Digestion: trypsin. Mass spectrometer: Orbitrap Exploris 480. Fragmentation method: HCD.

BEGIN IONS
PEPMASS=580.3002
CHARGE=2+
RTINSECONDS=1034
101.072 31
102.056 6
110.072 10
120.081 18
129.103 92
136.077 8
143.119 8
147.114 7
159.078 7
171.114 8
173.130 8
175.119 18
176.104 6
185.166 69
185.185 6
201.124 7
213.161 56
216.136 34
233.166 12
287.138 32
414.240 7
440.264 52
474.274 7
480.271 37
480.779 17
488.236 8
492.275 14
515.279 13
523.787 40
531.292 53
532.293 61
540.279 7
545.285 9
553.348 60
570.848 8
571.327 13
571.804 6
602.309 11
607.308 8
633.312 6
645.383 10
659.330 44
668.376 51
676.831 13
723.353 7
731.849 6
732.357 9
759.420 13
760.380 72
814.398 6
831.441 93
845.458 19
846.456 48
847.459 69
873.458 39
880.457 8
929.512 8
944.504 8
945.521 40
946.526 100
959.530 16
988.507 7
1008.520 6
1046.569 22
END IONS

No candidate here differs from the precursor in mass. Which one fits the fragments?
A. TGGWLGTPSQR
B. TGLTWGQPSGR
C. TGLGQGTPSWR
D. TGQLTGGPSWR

Candidate D: TGQLTGGPSWR.

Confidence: 0.99
Assigned peaks:
m/z 101.072: immonium Q
m/z 159.078: b2
m/z 175.119: y1
m/z 287.138: b3
m/z 540.279: b6-H2O
m/z 545.285: y4
m/z 602.309: y5
m/z 659.330: y6
m/z 760.380: y7
m/z 873.458: y8
Looks chimeric with: ISKYDLPAPR (2+), giving b2 201.124, y4 440.264, y5 553.348, y6 668.376, y7 831.441, y9 1046.569